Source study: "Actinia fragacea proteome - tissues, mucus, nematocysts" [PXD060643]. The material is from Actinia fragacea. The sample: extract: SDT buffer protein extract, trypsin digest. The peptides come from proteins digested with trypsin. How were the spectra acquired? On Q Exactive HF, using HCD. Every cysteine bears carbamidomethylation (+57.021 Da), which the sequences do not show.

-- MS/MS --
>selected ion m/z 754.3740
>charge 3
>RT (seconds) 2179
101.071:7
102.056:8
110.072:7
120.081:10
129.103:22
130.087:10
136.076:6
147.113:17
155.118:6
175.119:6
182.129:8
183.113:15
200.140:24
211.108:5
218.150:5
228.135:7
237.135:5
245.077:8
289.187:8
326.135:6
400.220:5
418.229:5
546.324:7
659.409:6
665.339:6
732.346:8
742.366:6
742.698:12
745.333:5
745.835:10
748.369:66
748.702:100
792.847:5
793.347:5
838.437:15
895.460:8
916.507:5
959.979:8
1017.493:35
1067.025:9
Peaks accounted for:
101.071,a1
102.056,E immonium
120.081,F immonium
129.103,y1-H2O
130.087,y1-NH3
147.113,y1
200.140,a2
211.108,b2-NH3
218.150,y2
228.135,b2
245.077,internal-DE
289.187,y3
326.135,b3-NH3
400.220,y4-H2O
418.229,y4
546.324,y5
659.409,y6
748.369,precursor-H2O³⁺
748.702,precursor-NH3³⁺
792.847,b13-H2O²⁺
793.347,b13-NH3²⁺
838.437,y14²⁺
895.460,y15²⁺
916.507,y8
959.979,y16²⁺
1017.493,y17²⁺
1067.025,y18²⁺
Top candidate: QVDENPRQ(deam)FTEEQLKEAAK (moderate); or QVDENPRQFTEEQ(deam)LKEAAK (very low)
From protein: Myophilin-like isoform X1 (LOC116302598, A0A6P8IMJ4)
Protein positions: 150-168
Observed mass: 2260.100 Da